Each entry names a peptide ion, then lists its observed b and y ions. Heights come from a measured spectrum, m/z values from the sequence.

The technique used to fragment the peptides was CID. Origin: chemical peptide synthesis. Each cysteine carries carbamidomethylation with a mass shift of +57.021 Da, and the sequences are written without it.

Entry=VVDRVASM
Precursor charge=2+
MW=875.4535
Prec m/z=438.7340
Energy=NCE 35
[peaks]
678.324,1000 = y6+
640.378,910 = b6+
237.090,620 = y2+
727.410,430 = b7+
407.196,310 = y4+
199.144,290 = b2+
150.058,240 = y1+
569.341,160 = b5+
364.208,90 = b7++
308.127,70 = y3+
777.392,70 = y7+
470.272,60 = b4+
563.297,50 = y5+
314.171,40 = b3+
389.200,40 = y7++
320.692,20 = b6++
339.666,10 = y6++
//

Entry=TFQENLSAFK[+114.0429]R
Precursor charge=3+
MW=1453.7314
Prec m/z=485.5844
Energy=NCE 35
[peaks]
603.815,1000 = y9++
635.362,200 = y4+
249.123,180 = b2+
564.325,170 = y3+
722.394,130 = y5+
539.786,120 = y8++
318.185,80 = y4++
361.701,80 = y5++
620.267,80 = b5+
417.257,70 = y2+
677.349,60 = y10++
733.352,60 = b6+
418.243,50 = y6++
282.666,40 = y3++
475.264,30 = y7++
175.119,20 = y1+
377.182,10 = b3+
506.225,10 = b4+
640.817,10 = b10++
820.384,10 = b7+
891.421,10 = b8+
//

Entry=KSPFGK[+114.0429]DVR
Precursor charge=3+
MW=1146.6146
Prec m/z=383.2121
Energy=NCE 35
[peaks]
466.751,1000 = y7++
517.277,910 = b5+
510.267,780 = y8++
344.690,500 = y5++
389.214,490 = y3+
274.187,420 = y2+
316.180,240 = y4++
460.255,200 = b4+
418.225,180 = y6++
175.119,150 = y1+
437.725,100 = b7++
216.134,90 = b2+
688.374,70 = y5+
487.259,60 = b8++
631.352,50 = y4+
259.142,40 = b5++
157.097,30 = b3++
313.187,30 = b3+
195.111,10 = y3++
230.631,10 = b4++
759.415,10 = b6+
835.442,10 = y6+
//

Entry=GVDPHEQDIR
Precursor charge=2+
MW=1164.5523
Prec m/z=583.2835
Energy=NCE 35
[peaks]
447.725,1000 = y7++
288.203,760 = y2+
878.364,730 = b8+
505.239,120 = y8++
399.199,100 = y6++
894.443,90 = y7+
660.331,80 = y5+
531.289,40 = y4+
635.278,40 = b6+
506.236,30 = b5+
797.390,30 = y6+
175.119,20 = y1+
272.124,20 = b3+
763.337,20 = b7+
991.448,20 = b9+
1009.470,20 = y8+
403.230,10 = y3+
//

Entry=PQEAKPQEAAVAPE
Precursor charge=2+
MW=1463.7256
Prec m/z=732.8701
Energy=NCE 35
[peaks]
1220.627,1000 = b12+
1149.590,470 = b11+
610.817,430 = b12++
245.113,370 = y2+
575.299,190 = b11++
684.344,170 = y13++
316.150,160 = y3+
659.344,130 = b13++
554.293,120 = b5+
911.447,100 = y9+
426.198,90 = b4+
525.764,80 = b10++
686.336,70 = y7+
1050.521,70 = b10+
355.161,50 = b3+
979.484,50 = b9+
651.346,40 = b6+
908.447,40 = b8+
226.119,30 = b2+
490.246,30 = b9++
555.793,30 = y11++
557.293,30 = y6+
779.405,30 = b7+
486.256,20 = y5+
620.314,20 = y12++
814.394,20 = y8+
1039.542,20 = y10+
1110.579,20 = y11+
1239.622,20 = y12+
415.219,10 = y4+
454.727,10 = b8++
//

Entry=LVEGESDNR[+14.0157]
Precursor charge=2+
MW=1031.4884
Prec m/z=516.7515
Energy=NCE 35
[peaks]
820.343,1000 = y7+
691.301,420 = y6+
213.160,310 = b2+
410.675,250 = y7++
505.237,240 = y4+
303.178,130 = y2+
460.209,130 = y8++
342.202,120 = b3+
418.204,90 = y3+
189.135,80 = y1+
634.279,70 = y5+
730.325,70 = b7+
528.266,50 = b5+
844.368,50 = b8+
399.224,40 = b4+
615.298,30 = b6+
317.643,20 = y5++
919.412,20 = y8+
//

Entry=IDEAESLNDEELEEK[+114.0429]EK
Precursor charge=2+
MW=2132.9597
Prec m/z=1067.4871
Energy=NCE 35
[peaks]
1376.618,1000 = y10+
1576.734,620 = y12+
889.463,440 = y6+
1262.575,420 = y9+
776.378,320 = y5+
1147.548,310 = y8+
1489.702,300 = y11+
647.336,290 = y4+
1018.505,260 = y7+
953.432,230 = y15++
518.293,180 = y3+
758.357,160 = b7+
1010.945,150 = y16++
888.910,130 = y14++
987.427,120 = b9+
1705.776,120 = y13+
1358.596,110 = b12+
1245.512,100 = b11+
558.241,90 = b5+
853.392,90 = y13++
788.870,80 = y12++
872.400,80 = b8+
1858.819,70 = b15+
429.198,60 = b4+
645.273,60 = b6+
1487.638,60 = b13+
994.434,50 = b16++
1616.681,50 = b14+
1116.469,40 = b10+
358.161,30 = b3+
1776.813,30 = y14+
1987.861,30 = b16+
688.812,20 = y10++
929.913,20 = b15++
745.354,10 = y11++
//

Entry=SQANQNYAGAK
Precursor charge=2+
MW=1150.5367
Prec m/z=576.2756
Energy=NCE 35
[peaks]
936.453,1000 = y9+
865.416,410 = y8+
216.098,300 = b2+
623.315,230 = y6+
751.373,190 = y7+
346.208,150 = y4+
275.171,140 = y3+
287.135,120 = b3+
509.272,110 = y5+
529.237,90 = b5+
468.730,80 = y9++
877.380,60 = b8+
401.178,50 = b4+
532.760,50 = y10++
1005.438,50 = b10+
806.343,40 = b7+
643.279,30 = b6+
218.150,20 = y2+
934.401,10 = b9+
//